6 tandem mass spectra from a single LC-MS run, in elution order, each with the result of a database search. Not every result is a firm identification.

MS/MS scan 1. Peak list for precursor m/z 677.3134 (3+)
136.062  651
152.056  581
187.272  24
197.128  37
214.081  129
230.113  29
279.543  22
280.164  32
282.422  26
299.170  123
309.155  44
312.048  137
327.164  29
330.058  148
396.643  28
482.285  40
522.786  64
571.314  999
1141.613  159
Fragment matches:
y4: 482.285
y10^2: 522.786
y11 +P: 1141.613
y11^2: 571.314
b3-H3PO4: 214.081
b4-H3PO4: 327.164
PV internal: 197.128
Top candidate: S(ph)SGLST(ph)PVPPSAGHLAHVR
Confidence in the match: 0.30
Close rivals: SS(ph)GLST(ph)PVPPSAGHLAHVR [0.20]; S(ph)SGLS(ph)TPVPPSAGHLAHVR [0.15]; SS(ph)GLS(ph)TPVPPSAGHLAHVR [0.10]
Positional isomers that this scan does not fully resolve.

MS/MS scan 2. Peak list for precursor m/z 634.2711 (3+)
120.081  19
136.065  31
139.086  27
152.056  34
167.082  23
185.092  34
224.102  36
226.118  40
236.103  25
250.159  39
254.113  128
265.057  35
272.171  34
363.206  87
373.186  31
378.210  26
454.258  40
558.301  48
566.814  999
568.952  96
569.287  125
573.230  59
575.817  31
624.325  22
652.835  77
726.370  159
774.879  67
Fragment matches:
y2 +PR: 272.171
y4^2 +AR: 250.159
y6^2 +PE: 363.206
b2 +S(ph)P: 265.057
y8-H3PO4^2: 454.258
y10-H3PO4^2: 566.814
y11-H3PO4^2: 624.325
y12-H3PO4^2: 652.835
y13-H3PO4^2: 726.370
b2-H3PO4: 167.082
b3-H3PO4: 254.113
b6-H3PO4: 573.230
PS internal: 185.092
PQ internal: 226.118
imm F: 120.081
Top candidate: S(ph)PSFGDPQLS(ph)PEARPR
Confidence in the match: 0.80
Close rivals: SPS(ph)FGDPQLS(ph)PEARPR [0.15]
Positional isomers that this scan does not fully resolve.

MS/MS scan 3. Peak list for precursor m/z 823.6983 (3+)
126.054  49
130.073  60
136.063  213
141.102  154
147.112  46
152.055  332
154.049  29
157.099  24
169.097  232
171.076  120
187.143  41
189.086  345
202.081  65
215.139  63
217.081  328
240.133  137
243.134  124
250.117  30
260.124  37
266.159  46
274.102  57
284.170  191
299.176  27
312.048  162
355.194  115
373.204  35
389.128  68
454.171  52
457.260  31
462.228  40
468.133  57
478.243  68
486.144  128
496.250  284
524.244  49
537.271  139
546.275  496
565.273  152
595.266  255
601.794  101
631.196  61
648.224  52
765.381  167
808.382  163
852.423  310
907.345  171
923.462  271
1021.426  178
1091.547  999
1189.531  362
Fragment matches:
y1 +K: 147.112
y2 +H: 284.170
y4 +PD: 496.250
y9: 1021.426
y11 +PA: 1189.531
y11^2: 595.266
b2 +SE: 217.081
b3 +G: 274.102
b4 +D: 389.128
y2-H2O: 266.159
y4-H2O: 478.243
y5-H3PO4: 565.273
y7-H3PO4: 765.381
y8-H3PO4: 852.423
y9-H3PO4: 923.462
y9-H3PO4^2: 462.228
y11-H3PO4: 1091.547
y11-H3PO4^2: 546.275
b5-NH3: 486.144
b6-H2O: 648.224
b9-H2O: 907.345
a2: 189.086
PA-CO internal: 141.102
PA internal: 169.097
TL-CO internal: 187.143
TL internal: 215.139
PAA internal: 240.133
LE internal: 243.134
SAT internal: 260.124
Top candidate: SEGDNYSATLLEPAASSLS(ph)PDHK
Confidence in the match: 0.98

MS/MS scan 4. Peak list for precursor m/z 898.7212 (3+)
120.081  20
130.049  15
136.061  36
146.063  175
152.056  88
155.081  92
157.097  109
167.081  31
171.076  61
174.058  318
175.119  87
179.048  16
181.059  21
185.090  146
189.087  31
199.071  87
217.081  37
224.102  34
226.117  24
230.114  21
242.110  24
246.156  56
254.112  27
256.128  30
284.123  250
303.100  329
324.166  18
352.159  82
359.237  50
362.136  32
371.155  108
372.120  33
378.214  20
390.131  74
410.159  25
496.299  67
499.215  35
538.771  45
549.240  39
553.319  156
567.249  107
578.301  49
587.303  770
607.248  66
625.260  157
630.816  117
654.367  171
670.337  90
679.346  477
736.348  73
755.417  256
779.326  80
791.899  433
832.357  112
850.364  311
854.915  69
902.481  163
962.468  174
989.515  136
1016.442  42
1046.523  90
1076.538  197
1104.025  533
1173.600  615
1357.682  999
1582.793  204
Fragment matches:
y1 +R: 175.119
y2 +A: 246.156
y3 +L: 359.237
y4 +H: 496.299
y5 +G: 553.319
y6 +T: 654.367
y7 +T: 755.417
y7^2: 378.214
y8 +F: 902.481
y9 +S: 989.515
y10 +S: 1076.538
y10^2: 538.771
y11 +P: 1173.600
y11^2: 587.303
y12^2 +S: 630.816
y13 +P: 1357.682
y13^2: 679.346
y16 +PGA: 1582.793
y16^2: 791.899
b1 +(ac)-M: 174.058
b2 +E: 303.100
b3 +S: 390.131
y11-H2O^2: 578.301
y13-H2O^2: 670.337
y18-H3PO4^2: 854.915
y21-H3PO4^2: 962.468
y24-H3PO4^2: 1104.025
b3-H2O: 372.120
a1: 146.063
a3: 362.136
PG internal: 155.081
SP-CO internal: 157.097
SP-H2O internal: 167.081
SP internal: 185.090
ES-CO internal: 189.087
ES-H2O internal: 199.071
ES internal: 217.081
PGA internal: 226.117
APS internal: 256.128
PGE internal: 284.123
ESPG internal: 371.155
PGESGA internal: 499.215
imm F: 120.081
Top candidate: (ac)-MESPGESGAGS(ph)PGAPSPSSFTTGHLAR
Confidence in the match: 0.95

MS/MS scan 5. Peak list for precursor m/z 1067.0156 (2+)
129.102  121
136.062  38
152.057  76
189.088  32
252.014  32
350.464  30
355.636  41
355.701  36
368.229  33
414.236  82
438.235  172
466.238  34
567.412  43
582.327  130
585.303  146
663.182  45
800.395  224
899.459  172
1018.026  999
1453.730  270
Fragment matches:
y4: 438.235
y5 +F: 585.303
y7 +SQ: 800.395
y8 +V: 899.459
y13: 1453.730
b4: 414.236
y1-H2O: 129.102
b6-H3PO4: 582.327
parent-H3PO4^2: 1018.026
Top candidate: KLGDVS(ph)PTQIDVSQFGSFK
Confidence in the match: 0.90

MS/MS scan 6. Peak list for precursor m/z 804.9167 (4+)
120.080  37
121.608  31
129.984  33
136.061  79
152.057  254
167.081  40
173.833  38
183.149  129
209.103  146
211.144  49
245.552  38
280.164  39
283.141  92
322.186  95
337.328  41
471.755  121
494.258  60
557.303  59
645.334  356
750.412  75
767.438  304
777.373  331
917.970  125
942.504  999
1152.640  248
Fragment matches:
y5: 645.334
y8 +PSL: 942.504
y8^2: 471.755
y10 +PI: 1152.640
b2 +AH: 209.103
b3 +L: 322.186
b7: 750.412
b14^2: 777.373
b17^2 +PLA: 917.970
PL-CO internal: 183.149
PL internal: 211.144
imm F: 120.080
Top candidate: AHLESLVASRPS(ph)PQPLAETPIPSLPEFPR
Confidence in the match: 0.70
Close rivals: AHLESLVAS(ph)RPSPQPLAETPIPSLPEFPR [0.15]
Positional isomers that this scan does not fully resolve.

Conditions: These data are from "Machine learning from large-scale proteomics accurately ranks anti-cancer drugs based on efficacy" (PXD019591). Source organism: Homo sapiens. Digestion: trypsin. The instrument used was Q Exactive Plus.